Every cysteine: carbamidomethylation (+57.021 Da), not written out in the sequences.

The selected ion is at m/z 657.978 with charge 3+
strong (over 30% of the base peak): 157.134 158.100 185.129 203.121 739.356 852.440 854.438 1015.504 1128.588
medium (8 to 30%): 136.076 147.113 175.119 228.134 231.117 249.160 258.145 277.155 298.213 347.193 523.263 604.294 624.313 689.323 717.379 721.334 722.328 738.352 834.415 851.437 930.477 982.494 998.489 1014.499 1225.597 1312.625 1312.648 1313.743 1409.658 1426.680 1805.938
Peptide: MVSDINSGWQHLEQAEK
Confidence: very high, 99%
Mods: none; Chemical formula: C84H130N24O29S; Theoretical neutral mass: 1970.9156 Da; Intensity explained: 28%; Bond coverage: 10 of 16; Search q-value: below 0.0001; Neutral mass: 1970.912 Da; Order not shown by the fragments: M1-V2, S3-I5, G8-W9, E13-Q14, A15-E16
Ions assigned: 203.121 is a2, 854.438 is y7, 1426.680 is y12, 231.117 is b2, 147.113 is y1, 604.294 is y5, 717.379 is y6, 1225.597 is y10, 1409.658 is y12-NH3, 982.494 is y8, 258.145 is y2-H2O, 347.193 is y3, 1312.625 is y11

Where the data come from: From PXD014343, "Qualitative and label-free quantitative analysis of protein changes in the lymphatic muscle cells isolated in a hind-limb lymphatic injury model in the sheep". The origin of the sample is Ovis aries. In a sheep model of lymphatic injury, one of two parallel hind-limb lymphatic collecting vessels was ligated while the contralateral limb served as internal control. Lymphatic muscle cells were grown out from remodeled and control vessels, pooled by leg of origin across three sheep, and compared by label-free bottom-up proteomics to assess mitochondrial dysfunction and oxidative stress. Conditions of this sample: material: primary lymphatic muscle cells (cultured); medium: DMEM high glucose with 10% fetal bovine serum; pooling: cells pooled from three sheep by leg of origin. Protein digestion was performed with trypsin. Data acquired on Q Exactive.